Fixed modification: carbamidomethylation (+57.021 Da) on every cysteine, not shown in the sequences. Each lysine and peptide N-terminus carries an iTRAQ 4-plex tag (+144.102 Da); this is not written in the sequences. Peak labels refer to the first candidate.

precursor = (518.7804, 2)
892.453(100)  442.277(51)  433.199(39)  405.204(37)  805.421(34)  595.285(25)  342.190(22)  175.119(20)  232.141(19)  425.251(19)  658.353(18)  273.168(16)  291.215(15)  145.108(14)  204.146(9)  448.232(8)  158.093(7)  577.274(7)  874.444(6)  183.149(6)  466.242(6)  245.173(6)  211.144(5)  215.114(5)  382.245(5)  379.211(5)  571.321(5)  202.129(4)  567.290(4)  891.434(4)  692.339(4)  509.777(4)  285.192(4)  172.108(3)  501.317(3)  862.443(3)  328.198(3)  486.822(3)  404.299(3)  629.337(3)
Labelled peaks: 175.12 -> y1+ | 442.28 -> y4+ | 571.32 -> y5+ | 658.35 -> y6+ | 232.14 -> b1+ | 379.21 -> b2+ | 466.24 -> b3+ | 595.29 -> b4+ | 692.34 -> b5+ | 805.42 -> b6+ | 862.44 -> b7+ | 158.09 -> y1-NH3+ | 215.11 -> y2-NH3+ | 328.20 -> y3-NH3+ | 425.25 -> y4-NH3+ | 448.23 -> b3-H2O+ | 577.27 -> b4-H2O+ | 204.15 -> a1+ | 567.29 -> a4+ | 509.78 -> precursor-H2O++ | 183.15 -> int(PL-CO) | 211.14 -> int(PL) | 145.11 -> intact tag
Sequence: SFSEPLGR (near certain)
PTMs: only the fixed ones | Monoisotopic mass: 1035.5471 Da | Error: -0.8 ppm | Species: Mus musculus | Neutral mass: 1035.546 Da

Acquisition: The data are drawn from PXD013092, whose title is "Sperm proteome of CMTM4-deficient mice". Sample source (organism): Mus musculus. The sample: material: sperm; itraq mix: Cmtm4 knockout and wild type. The enzyme used for digestion was trypsin. Acquisition instrument: Q Exactive.